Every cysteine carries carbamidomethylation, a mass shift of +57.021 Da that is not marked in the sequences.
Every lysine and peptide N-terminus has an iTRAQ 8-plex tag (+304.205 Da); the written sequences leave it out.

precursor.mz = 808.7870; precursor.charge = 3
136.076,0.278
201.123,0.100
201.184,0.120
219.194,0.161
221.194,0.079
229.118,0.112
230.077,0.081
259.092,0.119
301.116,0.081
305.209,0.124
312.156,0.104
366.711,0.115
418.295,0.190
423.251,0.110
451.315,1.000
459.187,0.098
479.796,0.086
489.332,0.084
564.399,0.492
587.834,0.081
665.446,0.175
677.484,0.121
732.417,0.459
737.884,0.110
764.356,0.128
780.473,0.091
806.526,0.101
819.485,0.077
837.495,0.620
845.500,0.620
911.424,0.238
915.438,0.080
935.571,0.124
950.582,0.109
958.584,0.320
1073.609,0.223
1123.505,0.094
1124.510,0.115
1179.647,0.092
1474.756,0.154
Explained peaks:
y1 +K	451.315
y2 +I	564.399
y3 +T	665.446
y4 +N(deam)	780.473
y5 +G	837.495
y6 +I	950.582
y8 +ND	1179.647
b1 +L	418.295
b2 +A	489.332
b4 +NE	732.417
b5 +I	845.500
b6 +I	958.584
b7 +D	1073.609
b11	1474.756
y5-H2O	819.485
int ID-CO	201.123
int ID	229.118
int ND	230.077
cleaved tag	305.209
Rank 1: LANEIIDTANDIGN(deam)TIK (prob. 99%)
Mods: deamidation on N14; Formula: C91[13C]14H178N26[15N]2O36; Precursor mass error: +0.9 ppm; Share of listed intensity explained: 67%; Organism: Phaeodactylum tricornutum; Neutral mass: 2423.339 Da

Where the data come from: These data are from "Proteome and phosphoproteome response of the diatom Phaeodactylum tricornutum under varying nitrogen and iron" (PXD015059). Sample origin: Phaeodactylum tricornutum. Experimental condition: material: cells. The digesting enzyme was trypsin. Acquisition instrument: LTQ Orbitrap Velos.